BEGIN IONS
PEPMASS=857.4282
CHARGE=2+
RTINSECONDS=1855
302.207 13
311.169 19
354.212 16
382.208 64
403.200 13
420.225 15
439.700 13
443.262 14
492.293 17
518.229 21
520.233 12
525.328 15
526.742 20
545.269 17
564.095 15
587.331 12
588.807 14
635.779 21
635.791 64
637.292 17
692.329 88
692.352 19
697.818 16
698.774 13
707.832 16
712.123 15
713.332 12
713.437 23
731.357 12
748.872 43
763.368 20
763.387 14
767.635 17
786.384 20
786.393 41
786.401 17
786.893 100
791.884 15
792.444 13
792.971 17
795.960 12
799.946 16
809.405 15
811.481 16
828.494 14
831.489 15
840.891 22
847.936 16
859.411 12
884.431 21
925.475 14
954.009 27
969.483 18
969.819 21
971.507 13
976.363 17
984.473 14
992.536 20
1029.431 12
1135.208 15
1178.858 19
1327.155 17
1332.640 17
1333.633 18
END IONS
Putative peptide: AAPAAYDASDTHLQILG
Match probability: 90%
Modified residues: none
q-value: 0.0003
Protein match: Guanidinoacetate N-methyltransferase (Gamt, O35969)
Taxon: Mus musculus
Neutral mass: 1712.842 Da
Order taken from the database: P3-A4, D7-Q14, L16-G17
Peak labels:
- y3, 302.207
- y12, 1332.640
- y15++, 786.393
- b4, 311.169
- b5, 382.208
- b6, 545.269
- b15++, 763.368
- b8-H2O, 713.332
- b14-H2O++, 697.818
- a5, 354.212
- y12 iso1, 1333.633

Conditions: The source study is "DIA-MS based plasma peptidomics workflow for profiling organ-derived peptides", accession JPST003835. Sample organism: Mus musculus. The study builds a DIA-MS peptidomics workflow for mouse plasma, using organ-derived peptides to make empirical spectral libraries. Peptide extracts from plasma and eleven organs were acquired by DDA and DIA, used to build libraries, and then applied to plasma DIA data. Experimental condition: material: pancreas; extract: endogenous peptide extract. No protease was added before measurement. Acquisition instrument: timsTOF HT.